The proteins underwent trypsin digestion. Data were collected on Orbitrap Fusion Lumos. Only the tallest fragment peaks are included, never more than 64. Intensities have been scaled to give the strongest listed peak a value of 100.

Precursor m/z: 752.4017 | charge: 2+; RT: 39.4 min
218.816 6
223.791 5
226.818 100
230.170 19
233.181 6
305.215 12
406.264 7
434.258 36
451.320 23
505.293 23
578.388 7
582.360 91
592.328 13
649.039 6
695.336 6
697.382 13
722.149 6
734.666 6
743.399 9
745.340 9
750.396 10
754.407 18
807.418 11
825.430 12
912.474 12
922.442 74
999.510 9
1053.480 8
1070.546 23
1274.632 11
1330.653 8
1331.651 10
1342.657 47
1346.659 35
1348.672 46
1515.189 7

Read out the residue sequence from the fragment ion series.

From precursor m/z 752.4017 and charge 2+, the neutral mass comes to 1502.789 Da.

y-ion series, C-terminus onward, starting at 19.018 (water plus a proton):
y1 451.320: +432.302 = K(+304.21)
y2 582.360: +131.040 = M
y3 697.382: +115.022 = a gap consistent with D
y4 754.407: +57.025 = G
y6 912.474: +158.067 = a gap that fits A + S, or G + T (order open)
y7 999.510: +87.036 = S
y8 1070.546: +71.036 = A
Gap between the last y ion and the whole peptide (MH+): 433.25 = E with the terminal +304.21

Series: b; read from: N-terminus; start: a proton (1.007):
b1 434.258: +433.251 = E with the terminal +304.21
b2 505.293: +71.035 = A
b3 592.328: +87.035 = S
b5 750.396: +158.068 = a gap that fits A + S, or G + T (order open)
b6 807.418: +57.022 = G
b7 922.442: +115.024 = a gap consistent with D
b8 1053.480: +131.038 = M
From the last b ion to the whole peptide (MH+ - H2O): 432.31 = K(+304.21)

The steps fix (+304.21)-EAS[158.068 Da]G[115.024 Da]MK(+304.21), where a mass stands for residues that they leave open.

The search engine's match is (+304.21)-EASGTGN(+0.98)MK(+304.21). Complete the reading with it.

158.068 = GT (calculated 158.069)
115.024 = N(+0.98) (calculated 115.027)
The peptide's calculated mass is 1502.790 Da.

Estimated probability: 99%
Fragment matches: [(582.36, "y2"), (922.44, "b7"), (434.26, "b1"), (1070.55, "y8"), (505.29, "b2"), (451.32, "y1"), (754.41, "y4"), (592.33, "b3"), (697.38, "y3"), (305.22, "cleaved tag"), (912.47, "y6"), (807.42, "b6"), (750.40, "b5"), (999.51, "y7"), (743.40, "precursor-H2O²⁺"), (1053.48, "b8"), (406.26, "a1")]